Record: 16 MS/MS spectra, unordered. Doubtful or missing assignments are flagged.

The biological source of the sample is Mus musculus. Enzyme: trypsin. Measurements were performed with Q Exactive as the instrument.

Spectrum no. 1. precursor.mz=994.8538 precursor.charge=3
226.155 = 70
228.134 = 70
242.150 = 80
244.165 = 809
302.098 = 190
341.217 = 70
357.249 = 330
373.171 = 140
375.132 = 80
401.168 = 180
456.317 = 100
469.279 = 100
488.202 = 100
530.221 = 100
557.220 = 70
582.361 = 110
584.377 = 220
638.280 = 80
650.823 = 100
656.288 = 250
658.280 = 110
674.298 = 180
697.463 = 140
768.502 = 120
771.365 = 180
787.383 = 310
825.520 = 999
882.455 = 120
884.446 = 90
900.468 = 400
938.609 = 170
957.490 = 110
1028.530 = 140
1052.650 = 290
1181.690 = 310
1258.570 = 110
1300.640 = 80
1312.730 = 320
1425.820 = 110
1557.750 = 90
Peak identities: 244.165 is y2 +PK; 357.249 is y3 +L; 456.317 is y4 +V; 584.377 is y5 +Q; 697.463 is y6 +I; 768.502 is y7 +A; 825.520 is y8 +G; 938.609 is y9 +I; 1052.650 is y10 +N; 1181.690 is y11 +E; 1312.730 is y12 +M; 1425.820 is y13 +L; 302.098 is b3 +N(+0.98)EG; 401.168 is b4 +V; 488.202 is b5 +S; 674.298 is b7 +SV; 787.383 is b8 +L; 900.468 is b9 +L; 957.490 is b10 +G; 1028.530 is b11 +A; 1300.640 is b14 +SNA; 1557.750 is b16 +EQ; 226.155 is y2-H2O; 557.220 is b6-H2O; 656.288 is b7-H2O; 882.455 is b9-H2O; 373.171 is a4; 228.134 is int. NI; 242.150 is int. QL; 341.217 is int. IQV; 375.132 is int. MEN
Call: N(+0.98)EGVSSVLLGASNAEQLMENIGAIQVLPK 0.98

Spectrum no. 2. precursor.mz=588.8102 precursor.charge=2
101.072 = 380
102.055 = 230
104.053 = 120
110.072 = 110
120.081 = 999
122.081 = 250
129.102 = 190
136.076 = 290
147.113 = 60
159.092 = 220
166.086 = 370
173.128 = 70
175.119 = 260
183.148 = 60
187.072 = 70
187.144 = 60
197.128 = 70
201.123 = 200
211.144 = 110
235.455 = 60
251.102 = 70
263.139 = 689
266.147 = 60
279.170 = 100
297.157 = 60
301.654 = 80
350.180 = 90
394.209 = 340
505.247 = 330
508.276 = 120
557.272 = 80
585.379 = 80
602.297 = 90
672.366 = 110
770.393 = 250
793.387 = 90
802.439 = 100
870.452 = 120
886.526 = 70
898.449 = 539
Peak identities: 166.086 is y1 +F; 279.170 is y2 +L; 672.366 is y6; 505.247 is b4; 602.297 is b5 +P; 770.393 is b7 +PA; 898.449 is b8 +Q; 870.452 is a8; 183.148 is int. IP-CO; 211.144 is int. IP; 266.147 is int. PPA; 297.157 is int. PAQ; 394.209 is int. PPAQ; 101.072 is imm Q; 104.053 is imm M; 120.081 is imm F; 136.076 is imm Y
Call: YPMIPPAQLF 0.99

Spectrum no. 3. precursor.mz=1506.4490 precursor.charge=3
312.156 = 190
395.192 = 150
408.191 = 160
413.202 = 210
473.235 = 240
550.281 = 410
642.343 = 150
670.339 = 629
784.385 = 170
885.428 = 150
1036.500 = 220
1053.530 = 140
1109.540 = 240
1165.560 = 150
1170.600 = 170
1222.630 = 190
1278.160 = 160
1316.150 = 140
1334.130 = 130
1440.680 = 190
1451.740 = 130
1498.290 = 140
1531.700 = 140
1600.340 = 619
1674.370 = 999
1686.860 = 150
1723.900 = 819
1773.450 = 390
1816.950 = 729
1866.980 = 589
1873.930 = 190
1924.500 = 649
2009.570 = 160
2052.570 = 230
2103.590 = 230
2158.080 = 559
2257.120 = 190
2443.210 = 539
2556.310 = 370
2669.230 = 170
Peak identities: 550.281 is y4; 1036.500 is y9; 1165.560 is y10 +E; 1686.860 is y14; 2158.080 is y18; 2257.120 is y19 +V; 2443.210 is y20 +W; 2556.310 is y21 +L; 1498.290 is y25++; 1600.340 is y27++ +GF; 1866.980 is y32++; 2052.570 is y36++; 312.156 is b3 +DPV; 413.202 is b4 +T; 670.339 is b7 +SGL; 784.385 is b8 +N; 885.428 is b9 +T; 1170.600 is b12 +SVV; 395.192 is b4-H2O; 1053.530 is b11-H2O; 642.343 is a7
Call: DPVTSGLNTSVVFGFLNLVLWVGN(+0.98)LWFVFKETGWAAPFMR picked at isotope +1 0.90

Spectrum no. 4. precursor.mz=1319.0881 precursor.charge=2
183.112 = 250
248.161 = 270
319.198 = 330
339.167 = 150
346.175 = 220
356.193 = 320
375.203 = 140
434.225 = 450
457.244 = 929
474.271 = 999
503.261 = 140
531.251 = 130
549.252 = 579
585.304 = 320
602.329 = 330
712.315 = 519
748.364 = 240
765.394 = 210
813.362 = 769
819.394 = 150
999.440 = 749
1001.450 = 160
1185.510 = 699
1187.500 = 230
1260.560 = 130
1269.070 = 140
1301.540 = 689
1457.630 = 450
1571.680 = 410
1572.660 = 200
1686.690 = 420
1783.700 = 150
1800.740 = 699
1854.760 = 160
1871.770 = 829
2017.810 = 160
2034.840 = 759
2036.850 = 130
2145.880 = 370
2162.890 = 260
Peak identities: 248.161 is y2 +TK; 1457.630 is b13; 2145.880 is b19; 1871.770 is y16-NH3; 1185.510 is b21-H2O++
Call: RLSSSESEESFMSKNSEDDELTK picked at isotope +2 0.60

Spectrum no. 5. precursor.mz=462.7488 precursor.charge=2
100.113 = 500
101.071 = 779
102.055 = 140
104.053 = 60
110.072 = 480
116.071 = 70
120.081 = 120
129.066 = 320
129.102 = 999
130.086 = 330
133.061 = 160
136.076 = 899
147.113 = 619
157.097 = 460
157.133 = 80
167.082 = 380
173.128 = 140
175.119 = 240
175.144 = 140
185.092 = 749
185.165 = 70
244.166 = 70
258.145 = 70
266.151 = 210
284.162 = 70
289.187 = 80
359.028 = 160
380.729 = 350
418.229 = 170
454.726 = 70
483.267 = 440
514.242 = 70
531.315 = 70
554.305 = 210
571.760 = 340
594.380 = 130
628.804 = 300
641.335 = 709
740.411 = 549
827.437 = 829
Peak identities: 175.119 is y1 +R; 483.267 is y4 +PNP; 554.305 is y5 +A; 641.335 is y6 +S; 740.411 is y7 +V; 827.437 is y8 +S; 185.092 is b2 +PS; 284.162 is b3 +V; 167.082 is b2-H2O; 266.151 is b3-H2O; 157.097 is a2; 258.145 is int. VSA
Call: PSVSAPNPR 0.99

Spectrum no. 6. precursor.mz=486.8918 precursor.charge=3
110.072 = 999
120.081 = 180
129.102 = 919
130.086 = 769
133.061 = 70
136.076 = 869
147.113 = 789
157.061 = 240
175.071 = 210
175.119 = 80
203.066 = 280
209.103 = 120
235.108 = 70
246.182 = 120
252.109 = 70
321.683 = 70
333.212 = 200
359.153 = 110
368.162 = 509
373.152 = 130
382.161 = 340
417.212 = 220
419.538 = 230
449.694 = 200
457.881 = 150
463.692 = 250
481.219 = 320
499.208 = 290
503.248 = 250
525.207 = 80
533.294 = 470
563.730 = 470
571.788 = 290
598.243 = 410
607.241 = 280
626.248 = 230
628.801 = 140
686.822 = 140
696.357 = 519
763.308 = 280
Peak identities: 147.113 is y1 +K; 246.182 is y2 +V; 333.212 is y3 +S; 533.294 is y5 +AE; 696.357 is y6 +Y; 417.212 is y7++ +H; 503.248 is y9++ +AT; 571.788 is y10++ +H; 628.801 is y11++ +N; 419.538 is y11+++; 457.881 is y12+++ +D; 203.066 is b2 +SD; 525.207 is b5 +NHA; 626.248 is b6 +T; 763.308 is b7 +H; 382.161 is b7++; 463.692 is b8++ +Y; 499.208 is b9++ +A; 563.730 is b10++ +E; 607.241 is b11++ +S; 129.102 is y1-H2O; 130.086 is y1-NH3; 373.152 is b7-H2O++; 598.243 is b11-H2O++; 175.071 is a2; 481.219 is precursor-NH3+++; 209.103 is int. HA; 235.108 is int. YA; 252.109 is int. NH; 110.072 is imm H; 136.076 is imm Y
Call: SDNHATHYAESVK 0.75

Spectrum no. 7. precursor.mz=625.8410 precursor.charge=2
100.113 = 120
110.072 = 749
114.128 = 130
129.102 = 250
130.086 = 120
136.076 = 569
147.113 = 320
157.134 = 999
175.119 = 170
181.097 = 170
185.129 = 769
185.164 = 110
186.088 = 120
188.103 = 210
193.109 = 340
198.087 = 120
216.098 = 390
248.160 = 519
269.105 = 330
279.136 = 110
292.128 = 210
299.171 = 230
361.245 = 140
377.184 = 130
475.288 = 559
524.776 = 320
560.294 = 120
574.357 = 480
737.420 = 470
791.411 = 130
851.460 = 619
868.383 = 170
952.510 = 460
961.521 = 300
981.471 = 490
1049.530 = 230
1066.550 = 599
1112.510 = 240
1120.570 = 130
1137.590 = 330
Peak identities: 147.113 is y1 +K; 248.160 is y2 +T; 361.245 is y3 +I; 475.288 is y4 +N; 574.357 is y5 +V; 737.420 is y6 +Y; 851.460 is y7 +N; 952.510 is y8 +T; 1066.550 is y9 +N; 1137.590 is y10 +A; 185.129 is b2 +LA; 299.171 is b3 +N; 129.102 is y1-H2O; 130.086 is y1-NH3; 1049.530 is y9-NH3; 524.776 is y9-H2O++; 1120.570 is y10-NH3; 560.294 is y10-H2O++; 157.134 is a2; 186.088 is int. AN; 188.103 is int. NT-CO; 198.087 is int. NT-H2O; 216.098 is int. NT; 377.184 is int. NYV; 136.076 is imm Y
Call: LANTNYVNITK 0.99

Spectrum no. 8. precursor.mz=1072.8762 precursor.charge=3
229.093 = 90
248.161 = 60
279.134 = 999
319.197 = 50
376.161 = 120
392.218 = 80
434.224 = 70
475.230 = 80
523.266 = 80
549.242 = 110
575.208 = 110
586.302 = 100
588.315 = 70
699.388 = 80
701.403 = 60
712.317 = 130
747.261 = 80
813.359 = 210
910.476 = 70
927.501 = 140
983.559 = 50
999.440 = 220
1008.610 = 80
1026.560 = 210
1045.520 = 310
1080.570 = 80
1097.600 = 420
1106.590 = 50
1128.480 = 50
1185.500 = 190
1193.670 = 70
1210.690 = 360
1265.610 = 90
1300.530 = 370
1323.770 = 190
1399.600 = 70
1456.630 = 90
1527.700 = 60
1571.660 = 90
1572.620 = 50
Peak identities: 1045.520 is y10; 523.266 is y10++; 1265.610 is y12 +GY; 1527.700 is y14 +DF; 229.093 is b2 +NN; 376.161 is b3 +F; 475.230 is b4 +V; 588.315 is b5 +L; 701.403 is b6 +I; 1106.590 is b9 +YEL
Call: NNFVLIYELLDEILDFGYPQN(+0.98)SETGALK 0.65 or NNFVLIYELLDEILDFGYPQ(+0.98)NSETGALK 0.15

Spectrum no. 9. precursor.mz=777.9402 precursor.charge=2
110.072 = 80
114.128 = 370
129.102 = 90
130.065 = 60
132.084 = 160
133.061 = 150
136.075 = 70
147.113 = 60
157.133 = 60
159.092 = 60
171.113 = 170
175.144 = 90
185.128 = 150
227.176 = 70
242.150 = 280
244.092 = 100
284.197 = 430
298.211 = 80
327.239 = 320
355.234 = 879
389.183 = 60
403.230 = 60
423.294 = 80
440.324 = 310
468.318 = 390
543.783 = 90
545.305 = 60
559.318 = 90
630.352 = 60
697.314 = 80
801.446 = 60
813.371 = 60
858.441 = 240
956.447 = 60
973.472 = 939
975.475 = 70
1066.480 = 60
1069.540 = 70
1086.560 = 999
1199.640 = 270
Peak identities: 147.113 is y1 +K; 403.230 is y3 +QQ; 559.318 is y5 +GV; 630.352 is y6 +A; 858.441 is y9 +GGN; 973.472 is y10 +N(+0.98); 1086.560 is y11 +L; 543.783 is y11++; 1199.640 is y12 +I; 171.113 is b2 +LG; 284.197 is b3 +I; 355.234 is b4 +A; 468.318 is b5 +I; 129.102 is y1-H2O; 956.447 is y10-NH3; 327.239 is a4; 440.324 is a5; 157.133 is int. IA-CO; 185.128 is int. IA; 227.176 is int. IL; 242.150 is int. GIA; 298.211 is int. IAI
Call: LGIAILN(+0.98)GGNAGVQQK picked at isotope +1 0.90

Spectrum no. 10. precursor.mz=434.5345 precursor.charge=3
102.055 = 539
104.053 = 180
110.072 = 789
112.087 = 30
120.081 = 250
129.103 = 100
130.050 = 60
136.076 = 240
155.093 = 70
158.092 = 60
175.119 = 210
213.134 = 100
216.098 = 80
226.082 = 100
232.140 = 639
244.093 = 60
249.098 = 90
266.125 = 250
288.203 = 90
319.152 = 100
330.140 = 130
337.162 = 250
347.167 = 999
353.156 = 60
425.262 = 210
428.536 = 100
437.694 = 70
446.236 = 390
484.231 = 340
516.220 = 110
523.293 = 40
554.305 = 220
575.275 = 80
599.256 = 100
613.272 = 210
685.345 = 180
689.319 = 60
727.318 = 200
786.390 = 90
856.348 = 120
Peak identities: 175.119 is y1 +R; 232.140 is y2 +G; 347.167 is y3 +N(+0.98); 446.236 is y4 +V; 575.275 is y5 +E; 689.319 is y6 +N; 266.125 is b2 +HQ; 337.162 is b3 +A; 484.231 is b4 +F; 613.272 is b5 +E; 727.318 is b6 +N; 158.092 is y1-NH3; 330.140 is y3-NH3; 249.098 is b2-NH3; 319.152 is b3-H2O; 216.098 is int. EN-CO; 226.082 is int. EN-H2O; 244.093 is int. EN; 102.055 is imm E; 110.072 is imm H; 112.087 is imm R-NH3; 120.081 is imm F
Call: HQAFENEVN(+0.98)GR 0.98

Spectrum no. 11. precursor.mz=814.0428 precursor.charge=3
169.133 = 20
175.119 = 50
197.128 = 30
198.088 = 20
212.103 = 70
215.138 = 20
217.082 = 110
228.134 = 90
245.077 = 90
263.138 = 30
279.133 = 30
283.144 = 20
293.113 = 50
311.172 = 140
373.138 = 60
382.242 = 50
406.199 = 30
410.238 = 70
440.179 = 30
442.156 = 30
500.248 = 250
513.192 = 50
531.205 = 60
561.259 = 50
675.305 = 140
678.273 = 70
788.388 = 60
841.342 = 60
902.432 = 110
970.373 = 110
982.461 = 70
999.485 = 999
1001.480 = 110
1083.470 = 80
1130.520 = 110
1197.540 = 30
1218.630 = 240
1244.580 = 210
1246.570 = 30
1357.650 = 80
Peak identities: 175.119 is y1 +R; 561.259 is y4 +EEQ; 675.305 is y5 +N; 788.388 is y6 +L; 902.432 is y7 +N; 999.485 is y8 +P; 500.248 is y8++; 1130.520 is y9 +M; 1244.580 is y10 +N; 1357.650 is y11 +L; 245.077 is b2 +DQ(+0.98); 373.138 is b3 +Q; 531.205 is b5 +SA; 678.273 is b6 +F; 841.342 is b7 +Y; 970.373 is b8 +E; 1083.470 is b9 +I; 982.461 is y8-NH3; 442.156 is b4-H2O; 513.192 is b5-H2O; 217.082 is a2; 212.103 is int. PN; 228.134 is int. LN; 293.113 is int. YE; 406.199 is int. YEI; 440.179 is int. FYE
Call: DQ(+0.98)QSAFYEILNMPNLNEEQR 0.95

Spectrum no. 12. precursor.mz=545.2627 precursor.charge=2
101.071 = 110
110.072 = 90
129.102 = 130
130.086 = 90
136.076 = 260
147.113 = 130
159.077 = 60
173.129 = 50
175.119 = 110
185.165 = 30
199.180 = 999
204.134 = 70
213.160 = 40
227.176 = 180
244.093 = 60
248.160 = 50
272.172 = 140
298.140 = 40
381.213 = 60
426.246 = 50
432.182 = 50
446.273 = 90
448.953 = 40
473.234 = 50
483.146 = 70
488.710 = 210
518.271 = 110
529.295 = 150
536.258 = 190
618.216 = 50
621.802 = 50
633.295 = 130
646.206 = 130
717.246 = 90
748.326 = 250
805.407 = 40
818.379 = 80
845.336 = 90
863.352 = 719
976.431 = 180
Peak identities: 147.113 is y1 +K; 381.213 is y3 +YA; 518.271 is y4 +H; 633.295 is y5 +D; 748.326 is y6 +N(+0.98); 863.352 is y7 +D; 432.182 is y7++; 976.431 is y8 +I; 227.176 is b2 +LI; 129.102 is y1-H2O; 130.086 is y1-NH3; 845.336 is y7-H2O; 199.180 is a2; 536.258 is precursor-H2O++; 483.146 is int. DN(+0.98)DH; 110.072 is imm H; 136.076 is imm Y
Call: LIDN(+0.98)DHYAK 0.99

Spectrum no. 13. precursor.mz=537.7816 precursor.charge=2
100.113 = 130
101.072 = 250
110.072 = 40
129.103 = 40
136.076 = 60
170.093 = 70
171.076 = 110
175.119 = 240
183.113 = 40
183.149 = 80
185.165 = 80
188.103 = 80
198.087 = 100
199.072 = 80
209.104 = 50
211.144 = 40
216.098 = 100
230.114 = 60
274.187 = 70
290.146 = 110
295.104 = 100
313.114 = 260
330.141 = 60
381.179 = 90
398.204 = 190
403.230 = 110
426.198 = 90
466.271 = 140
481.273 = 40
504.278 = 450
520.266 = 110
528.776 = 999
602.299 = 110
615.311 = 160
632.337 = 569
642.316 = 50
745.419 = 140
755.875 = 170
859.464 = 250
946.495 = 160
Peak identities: 175.119 is y1 +R; 290.146 is y2 +D; 403.230 is y3 +L; 504.278 is y4 +T; 632.337 is y5 +Q; 745.419 is y6 +I; 859.464 is y7 +N; 946.495 is y8 +S; 216.098 is b2 +QS; 330.141 is b3 +N; 615.311 is y5-NH3; 198.087 is b2-H2O; 199.072 is b2-NH3; 313.114 is b3-NH3; 426.198 is b4-NH3; 101.072 is a1; 188.103 is a2; 528.776 is precursor-H2O++; 230.114 is int. QT
Call: QSNIQTLDR 0.99

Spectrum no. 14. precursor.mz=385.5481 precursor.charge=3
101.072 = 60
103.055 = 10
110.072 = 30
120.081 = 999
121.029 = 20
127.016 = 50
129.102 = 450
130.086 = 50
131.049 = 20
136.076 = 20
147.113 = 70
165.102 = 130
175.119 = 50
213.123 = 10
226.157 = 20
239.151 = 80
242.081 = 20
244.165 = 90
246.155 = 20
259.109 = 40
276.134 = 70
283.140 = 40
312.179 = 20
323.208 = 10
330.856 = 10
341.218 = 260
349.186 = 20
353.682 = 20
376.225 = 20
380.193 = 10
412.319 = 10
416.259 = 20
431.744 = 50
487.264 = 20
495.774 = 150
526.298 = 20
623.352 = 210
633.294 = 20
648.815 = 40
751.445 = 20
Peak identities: 147.113 is y1 +K; 244.165 is y2 +P; 341.218 is y3 +P; 526.298 is y5 +GQ; 623.352 is y6 +P; 312.179 is y6++; 751.445 is y7 +K; 376.225 is y7++; 276.134 is b2 +FQ; 129.102 is y1-H2O; 130.086 is y1-NH3; 226.157 is y2-H2O; 323.208 is y3-H2O; 431.744 is y8-NH3++; 495.774 is y9-NH3++; 259.109 is b2-NH3; 283.140 is int. PGQ; 380.193 is int. PGQP; 101.072 is imm Q; 120.081 is imm F
Call: FQQKPGQPPK 0.99

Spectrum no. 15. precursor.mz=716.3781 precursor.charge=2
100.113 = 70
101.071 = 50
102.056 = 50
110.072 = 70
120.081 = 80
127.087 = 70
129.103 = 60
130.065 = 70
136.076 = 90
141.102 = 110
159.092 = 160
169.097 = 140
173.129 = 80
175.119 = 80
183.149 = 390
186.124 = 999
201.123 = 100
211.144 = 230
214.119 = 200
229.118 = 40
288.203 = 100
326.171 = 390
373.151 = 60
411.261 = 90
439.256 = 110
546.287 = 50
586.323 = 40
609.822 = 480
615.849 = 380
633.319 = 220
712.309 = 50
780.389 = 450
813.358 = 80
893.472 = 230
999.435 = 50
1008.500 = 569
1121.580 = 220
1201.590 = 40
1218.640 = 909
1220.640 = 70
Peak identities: 175.119 is y1 +R; 288.203 is y2 +I; 546.287 is y4 +EE; 633.319 is y5 +S; 780.389 is y6 +F; 893.472 is y7 +I; 1008.500 is y8 +D; 1121.580 is y9 +L; 1218.640 is y10 +P; 609.822 is y10++; 214.119 is b2 +NV; 186.124 is a2; 183.149 is int. PL-CO; 201.123 is int. LD-CO; 211.144 is int. PL; 229.118 is int. LD; 326.171 is int. PLD; 439.256 is int. PLDI; 586.323 is int. PLDIF; 102.056 is imm E; 120.081 is imm F
Call: NVPLDIFSEEIR 0.50 or NVPIDIFSEEIR 0.50

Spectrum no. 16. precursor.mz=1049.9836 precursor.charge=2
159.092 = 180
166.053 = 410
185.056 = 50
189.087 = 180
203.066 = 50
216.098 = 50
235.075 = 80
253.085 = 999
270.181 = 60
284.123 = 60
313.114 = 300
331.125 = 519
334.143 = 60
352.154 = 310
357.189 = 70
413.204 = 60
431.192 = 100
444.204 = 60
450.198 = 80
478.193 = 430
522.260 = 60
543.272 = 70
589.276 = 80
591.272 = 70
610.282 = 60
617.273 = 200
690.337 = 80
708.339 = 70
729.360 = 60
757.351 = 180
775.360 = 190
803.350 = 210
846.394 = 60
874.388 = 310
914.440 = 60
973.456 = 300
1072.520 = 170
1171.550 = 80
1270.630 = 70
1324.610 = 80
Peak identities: 166.053 is y1 +M(+15.99); 253.085 is y2 +S; 352.154 is y3 +V; 522.260 is y5 +AV; 708.339 is y6 +W; 1324.610 is y11; 203.066 is b2 +DS; 331.125 is b3 +Q; 478.193 is b4 +F; 775.360 is b7 +PSI; 189.087 is y2-CH4SO; 235.075 is y2-H2O; 334.143 is y3-H2O; 185.056 is b2-H2O; 313.114 is b3-H2O; 757.351 is b7-H2O; 450.198 is a4; 216.098 is int. SQ; 270.181 is int. AVV; 284.123 is int. PDA; 357.189 is int. WAV; 413.204 is int. SIPD; 431.192 is int. PDAF; 444.204 is int. WWA; 543.272 is int. WWAV; 591.272 is int. AFWW; 617.273 is int. PDAFW; 803.350 is int. PDAFWW; 159.092 is imm W
Call: DSQFPSIPDAFWWAVVSM(+15.99) 0.99